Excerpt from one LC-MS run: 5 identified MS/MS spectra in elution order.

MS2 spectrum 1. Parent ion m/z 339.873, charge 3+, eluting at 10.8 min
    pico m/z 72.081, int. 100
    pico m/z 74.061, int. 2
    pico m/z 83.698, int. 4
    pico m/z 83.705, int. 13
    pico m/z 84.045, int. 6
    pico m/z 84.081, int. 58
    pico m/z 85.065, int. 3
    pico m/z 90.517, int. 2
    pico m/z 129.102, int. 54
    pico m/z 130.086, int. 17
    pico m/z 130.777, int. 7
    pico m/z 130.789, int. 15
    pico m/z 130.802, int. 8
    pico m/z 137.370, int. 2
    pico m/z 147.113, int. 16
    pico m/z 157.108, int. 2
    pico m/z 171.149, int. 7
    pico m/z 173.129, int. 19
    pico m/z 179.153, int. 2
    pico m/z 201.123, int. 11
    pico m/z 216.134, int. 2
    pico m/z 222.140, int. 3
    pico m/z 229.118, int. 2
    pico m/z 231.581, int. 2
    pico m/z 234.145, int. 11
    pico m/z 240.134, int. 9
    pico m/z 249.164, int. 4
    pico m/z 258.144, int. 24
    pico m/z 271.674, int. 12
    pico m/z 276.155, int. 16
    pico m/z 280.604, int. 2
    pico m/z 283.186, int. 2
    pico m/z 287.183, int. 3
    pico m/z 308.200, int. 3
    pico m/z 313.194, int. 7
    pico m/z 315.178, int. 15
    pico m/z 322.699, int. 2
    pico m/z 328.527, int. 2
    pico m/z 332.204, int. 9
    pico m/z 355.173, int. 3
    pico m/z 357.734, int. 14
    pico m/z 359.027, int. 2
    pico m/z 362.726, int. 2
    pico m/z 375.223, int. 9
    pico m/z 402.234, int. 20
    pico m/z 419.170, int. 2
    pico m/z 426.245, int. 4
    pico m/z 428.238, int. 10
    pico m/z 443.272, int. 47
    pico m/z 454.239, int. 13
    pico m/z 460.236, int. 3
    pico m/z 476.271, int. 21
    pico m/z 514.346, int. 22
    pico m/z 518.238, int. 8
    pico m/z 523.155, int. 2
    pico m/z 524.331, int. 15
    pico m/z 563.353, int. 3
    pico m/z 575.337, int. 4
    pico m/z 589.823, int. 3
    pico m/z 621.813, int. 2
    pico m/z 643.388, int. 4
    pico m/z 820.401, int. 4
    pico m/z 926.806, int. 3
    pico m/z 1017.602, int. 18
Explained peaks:
| m/z | ion |
|---|---|
| 147.11 | y1 +K |
| 74.06 | y1^2 |
| 276.16 | y2 +E |
| 375.22 | y3 +V |
| 476.27 | y4 +T |
| 575.34 | y5 +V |
| 315.18 | b3 +RTG |
| 443.27 | b4 +K |
| 222.14 | b4^2 |
| 271.67 | b5^2 +V |
| 643.39 | b6 +T |
| 129.10 | y1-H2O |
| 130.09 | y1-NH3 |
| 258.14 | y2-H2O |
| 426.25 | b4-NH3 |
| 524.33 | b5-H2O |
| 313.19 | b6-H2O^2 |
| 362.73 | b7-H2O^2 |
| 287.18 | a3 |
| 1017.60 | precursor |
| 173.13 | int(VT-CO) |
| 201.12 | int(VT) |
| 229.12 | int(VE) |
| 72.08 | V immonium |
| 84.05 | E-H2O immonium |
| 84.08 | K-NH3 immonium |
Call: RTGKVTVEK
ID confidence: firm, 99%

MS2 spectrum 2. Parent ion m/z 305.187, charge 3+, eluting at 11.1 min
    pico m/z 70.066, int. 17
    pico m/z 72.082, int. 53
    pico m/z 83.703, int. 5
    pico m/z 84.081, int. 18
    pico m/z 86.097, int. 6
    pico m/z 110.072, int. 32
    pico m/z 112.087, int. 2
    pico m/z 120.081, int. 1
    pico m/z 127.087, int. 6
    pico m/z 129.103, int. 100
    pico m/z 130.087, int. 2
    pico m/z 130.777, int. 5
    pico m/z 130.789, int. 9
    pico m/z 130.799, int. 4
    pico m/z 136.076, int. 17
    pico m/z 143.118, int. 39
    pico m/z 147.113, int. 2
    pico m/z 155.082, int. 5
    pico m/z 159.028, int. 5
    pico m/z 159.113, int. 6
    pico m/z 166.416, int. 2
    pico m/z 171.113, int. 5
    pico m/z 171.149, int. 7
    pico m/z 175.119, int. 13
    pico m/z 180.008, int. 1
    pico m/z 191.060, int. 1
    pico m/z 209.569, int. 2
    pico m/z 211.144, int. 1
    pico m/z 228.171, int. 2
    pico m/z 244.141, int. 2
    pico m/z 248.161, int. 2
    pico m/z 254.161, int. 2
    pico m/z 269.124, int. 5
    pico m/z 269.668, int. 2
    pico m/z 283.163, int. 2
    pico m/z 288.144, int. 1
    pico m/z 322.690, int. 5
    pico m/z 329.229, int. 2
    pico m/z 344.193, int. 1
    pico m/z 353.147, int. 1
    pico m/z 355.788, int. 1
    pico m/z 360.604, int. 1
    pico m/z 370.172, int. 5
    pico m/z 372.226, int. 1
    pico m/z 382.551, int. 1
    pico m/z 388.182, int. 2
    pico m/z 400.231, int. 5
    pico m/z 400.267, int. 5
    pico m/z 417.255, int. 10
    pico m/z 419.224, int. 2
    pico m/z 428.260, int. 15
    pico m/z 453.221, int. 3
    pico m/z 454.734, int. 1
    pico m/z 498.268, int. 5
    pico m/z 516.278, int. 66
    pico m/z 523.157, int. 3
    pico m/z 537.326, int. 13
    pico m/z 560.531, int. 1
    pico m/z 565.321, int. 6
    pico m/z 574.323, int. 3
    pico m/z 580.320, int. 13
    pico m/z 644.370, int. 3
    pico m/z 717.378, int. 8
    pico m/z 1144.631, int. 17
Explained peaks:
| m/z | ion |
|---|---|
| 147.11 | y1 +K |
| 248.16 | y2 +T |
| 419.22 | y4 +GN |
| 516.28 | y5 +P |
| 644.37 | y6 +K |
| 322.69 | y6^2 |
| 372.23 | y7^2 +V |
| 171.11 | b2 +AV |
| 129.10 | y1-H2O |
| 130.09 | y1-NH3 |
| 344.19 | y3-H2O |
| 498.27 | y5-H2O |
| 143.12 | a2 |
| 269.12 | int(PGN) |
| 370.17 | int(PGNT) |
| 70.07 | P immonium |
| 72.08 | V immonium |
| 84.08 | K-NH3 immonium |
Call: AVVKPGNTK
ID confidence: firm, 99%

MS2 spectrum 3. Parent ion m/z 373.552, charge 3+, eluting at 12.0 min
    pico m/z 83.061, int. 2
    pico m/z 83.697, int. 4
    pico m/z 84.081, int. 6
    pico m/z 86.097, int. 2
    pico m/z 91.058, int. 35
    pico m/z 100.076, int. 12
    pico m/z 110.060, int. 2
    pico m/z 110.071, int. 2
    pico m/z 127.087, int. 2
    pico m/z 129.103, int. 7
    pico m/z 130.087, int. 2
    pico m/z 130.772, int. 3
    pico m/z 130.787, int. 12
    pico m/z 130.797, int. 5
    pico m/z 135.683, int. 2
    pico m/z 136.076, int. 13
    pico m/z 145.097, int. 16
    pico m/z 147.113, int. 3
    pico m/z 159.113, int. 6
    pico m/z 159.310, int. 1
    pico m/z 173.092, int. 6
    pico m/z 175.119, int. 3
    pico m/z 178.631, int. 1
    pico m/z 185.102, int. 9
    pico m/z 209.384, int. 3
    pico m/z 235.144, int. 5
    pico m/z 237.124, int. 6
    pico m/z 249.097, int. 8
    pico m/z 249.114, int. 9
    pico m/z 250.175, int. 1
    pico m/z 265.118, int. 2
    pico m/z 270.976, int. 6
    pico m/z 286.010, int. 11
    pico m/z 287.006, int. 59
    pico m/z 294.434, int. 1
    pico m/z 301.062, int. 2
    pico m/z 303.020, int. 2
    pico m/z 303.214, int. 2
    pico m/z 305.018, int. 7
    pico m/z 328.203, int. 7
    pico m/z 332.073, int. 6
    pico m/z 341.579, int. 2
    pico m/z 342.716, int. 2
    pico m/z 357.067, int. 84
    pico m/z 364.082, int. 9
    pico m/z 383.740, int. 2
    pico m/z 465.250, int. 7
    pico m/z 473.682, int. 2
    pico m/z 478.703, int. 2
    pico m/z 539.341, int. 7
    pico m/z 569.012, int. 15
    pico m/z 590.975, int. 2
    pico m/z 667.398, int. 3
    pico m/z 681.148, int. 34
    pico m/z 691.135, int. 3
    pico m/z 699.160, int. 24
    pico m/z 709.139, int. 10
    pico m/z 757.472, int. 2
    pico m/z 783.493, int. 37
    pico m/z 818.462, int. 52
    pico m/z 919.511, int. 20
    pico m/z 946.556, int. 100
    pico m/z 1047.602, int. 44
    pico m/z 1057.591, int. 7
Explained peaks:
| m/z | ion |
|---|---|
| 147.11 | y1 +K |
| 303.21 | y2 +R |
| 342.72 | y5^2 +QPR |
| 783.49 | y6 +V |
| 946.56 | y7 +Y |
| 1047.60 | y8 +T |
| 173.09 | b2 +AT |
| 129.10 | y1-H2O |
| 130.09 | y1-NH3 |
| 539.34 | y4-NH3 |
| 667.40 | y5-NH3 |
| 383.74 | y6-NH3^2 |
| 145.10 | a2 |
| 84.08 | K-NH3 immonium |
| 136.08 | Y immonium |
Call: ATYVQPRRK
ID confidence: firm, 99%

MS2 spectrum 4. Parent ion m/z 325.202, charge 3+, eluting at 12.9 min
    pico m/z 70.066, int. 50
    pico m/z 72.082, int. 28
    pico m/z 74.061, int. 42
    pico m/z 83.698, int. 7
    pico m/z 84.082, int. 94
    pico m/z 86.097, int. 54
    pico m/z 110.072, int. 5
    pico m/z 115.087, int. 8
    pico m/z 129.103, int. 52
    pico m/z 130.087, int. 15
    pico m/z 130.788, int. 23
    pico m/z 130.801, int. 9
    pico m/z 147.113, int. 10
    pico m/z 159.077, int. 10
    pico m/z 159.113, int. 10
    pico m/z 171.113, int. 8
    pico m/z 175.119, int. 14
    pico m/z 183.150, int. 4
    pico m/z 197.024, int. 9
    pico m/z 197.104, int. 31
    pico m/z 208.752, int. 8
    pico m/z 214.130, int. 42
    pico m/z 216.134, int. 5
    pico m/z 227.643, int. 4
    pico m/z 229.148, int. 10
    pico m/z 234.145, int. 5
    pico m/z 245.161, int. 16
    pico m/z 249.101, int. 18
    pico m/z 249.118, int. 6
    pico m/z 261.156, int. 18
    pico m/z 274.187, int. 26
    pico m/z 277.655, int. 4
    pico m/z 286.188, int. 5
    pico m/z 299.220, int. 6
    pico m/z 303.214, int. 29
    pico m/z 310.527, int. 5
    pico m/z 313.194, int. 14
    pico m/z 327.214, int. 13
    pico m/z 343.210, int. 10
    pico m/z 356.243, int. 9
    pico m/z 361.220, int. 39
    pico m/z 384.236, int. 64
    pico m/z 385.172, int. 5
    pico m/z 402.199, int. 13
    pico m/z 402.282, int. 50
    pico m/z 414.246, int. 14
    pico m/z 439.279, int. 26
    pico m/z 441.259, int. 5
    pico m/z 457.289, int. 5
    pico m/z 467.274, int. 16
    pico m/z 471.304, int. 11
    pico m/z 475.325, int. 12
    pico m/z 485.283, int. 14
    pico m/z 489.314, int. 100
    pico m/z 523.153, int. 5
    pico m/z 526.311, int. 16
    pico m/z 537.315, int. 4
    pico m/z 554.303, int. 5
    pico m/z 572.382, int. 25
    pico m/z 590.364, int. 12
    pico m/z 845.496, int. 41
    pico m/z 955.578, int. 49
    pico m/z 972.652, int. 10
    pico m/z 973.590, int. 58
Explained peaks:
| m/z | ion |
|---|---|
| 147.11 | y1 +K |
| 74.06 | y1^2 |
| 303.21 | y2 +R |
| 402.28 | y3 +V |
| 489.31 | y4 +S |
| 245.16 | y4^2 |
| 590.36 | y5 +T |
| 214.13 | b2 +GR |
| 327.21 | b3 +L |
| 384.24 | b4 +G |
| 485.28 | b5 +T |
| 414.25 | b8^2 +SVR |
| 129.10 | y1-H2O |
| 130.09 | y1-NH3 |
| 286.19 | y2-NH3 |
| 471.30 | y4-H2O |
| 197.10 | b2-NH3 |
| 467.27 | b5-H2O |
| 554.30 | b6-H2O |
| 277.66 | b6-H2O^2 |
| 299.22 | a3 |
| 356.24 | a4 |
| 457.29 | a5 |
| 973.59 | precursor |
| 159.08 | int(GT) |
| 171.11 | int(LG) |
| 343.21 | int(SVR) |
| 72.08 | V immonium |
| 84.08 | K-NH3 immonium |
| 86.10 | L/I immonium |
Call: GRLGTSVRK
ID confidence: firm, 99%

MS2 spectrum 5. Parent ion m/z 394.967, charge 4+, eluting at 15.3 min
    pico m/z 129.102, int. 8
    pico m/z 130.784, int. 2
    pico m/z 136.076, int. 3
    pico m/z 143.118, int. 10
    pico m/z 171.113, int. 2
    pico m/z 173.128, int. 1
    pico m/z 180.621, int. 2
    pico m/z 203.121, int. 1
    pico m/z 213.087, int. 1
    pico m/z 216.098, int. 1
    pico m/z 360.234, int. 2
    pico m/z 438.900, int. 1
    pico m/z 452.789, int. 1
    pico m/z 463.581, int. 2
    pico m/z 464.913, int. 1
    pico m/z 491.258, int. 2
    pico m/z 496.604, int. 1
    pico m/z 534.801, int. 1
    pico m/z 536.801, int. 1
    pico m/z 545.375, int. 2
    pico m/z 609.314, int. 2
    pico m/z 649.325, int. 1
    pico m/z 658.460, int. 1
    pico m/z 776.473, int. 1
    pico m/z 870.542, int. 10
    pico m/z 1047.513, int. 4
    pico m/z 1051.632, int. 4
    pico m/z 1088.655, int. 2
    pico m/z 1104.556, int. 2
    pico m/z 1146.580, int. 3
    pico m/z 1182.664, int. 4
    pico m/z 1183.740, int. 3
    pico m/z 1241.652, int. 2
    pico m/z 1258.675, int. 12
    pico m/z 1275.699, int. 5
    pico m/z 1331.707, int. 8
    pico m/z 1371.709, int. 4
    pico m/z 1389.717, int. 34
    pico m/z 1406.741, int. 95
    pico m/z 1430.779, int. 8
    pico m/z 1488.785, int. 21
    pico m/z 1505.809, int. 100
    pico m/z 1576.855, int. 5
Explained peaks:
| m/z | ion |
|---|---|
| 360.23 | y3 +RKG |
| 180.62 | y3^2 |
| 649.33 | y6 +SSD |
| 1275.70 | y10 |
| 1406.74 | y11 +M |
| 1505.81 | y12 +V |
| 171.11 | b2 +AV |
| 609.31 | b10^2 |
| 536.80 | y9-NH3^2 |
| 1258.68 | y10-NH3 |
| 1389.72 | y11-NH3 |
| 1488.79 | y12-NH3 |
| 143.12 | a2 |
| 1576.86 | precursor |
Call: AVMWRRKSSDRKG
ID confidence: good, 90%

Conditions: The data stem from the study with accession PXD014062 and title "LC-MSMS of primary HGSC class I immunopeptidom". The sample comes from Homo sapiens. Experimental condition: material: ovarian tumor tissue; clinical group: high-grade serous ovarian carcinoma; extract: MHC class I immunoprecipitated peptides (W6/32). No protease step here; the peptides were measured undigested. Mass spectrometer used: Q Exactive HF.